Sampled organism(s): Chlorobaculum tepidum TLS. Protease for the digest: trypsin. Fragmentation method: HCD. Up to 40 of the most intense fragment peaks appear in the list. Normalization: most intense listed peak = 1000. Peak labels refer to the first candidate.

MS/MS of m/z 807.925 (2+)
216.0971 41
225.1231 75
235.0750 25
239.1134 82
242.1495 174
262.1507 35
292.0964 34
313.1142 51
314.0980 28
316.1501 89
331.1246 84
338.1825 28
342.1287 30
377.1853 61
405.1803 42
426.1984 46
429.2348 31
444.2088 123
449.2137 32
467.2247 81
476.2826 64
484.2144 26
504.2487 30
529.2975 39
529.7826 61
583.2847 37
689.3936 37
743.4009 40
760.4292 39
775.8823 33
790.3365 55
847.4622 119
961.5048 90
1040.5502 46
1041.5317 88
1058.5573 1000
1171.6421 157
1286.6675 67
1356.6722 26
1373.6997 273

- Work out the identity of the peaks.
  y2 at 262.1507; y4 at 476.2826; y6 at 689.3936; y7 at 760.4292; y8 at 847.4622; y9 at 961.5048; y10 at 1058.5573; y10++ at 529.7826; y11 at 1171.6421; y12 at 1286.6675; y13 at 1373.6997; b2 at 242.1495; b4 at 444.2088; y7-NH3 at 743.4009; y10-H2O at 1040.5502; y10-NH3 at 1041.5317; y13-NH3 at 1356.6722; b2-NH3 at 225.1231; b4-H2O at 426.1984; int. QS at 216.0971; int. QSD-H2O at 313.1142; int. SDL at 316.1501; int. QSD at 331.1246; int. PNSAN at 484.2144; int. PNSANV at 583.2847

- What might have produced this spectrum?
  IQSDLPNSANVTLSR (99%)

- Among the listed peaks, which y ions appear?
  y2, y4, y6, y7, y8, y9, y10, y11, y12 and y13.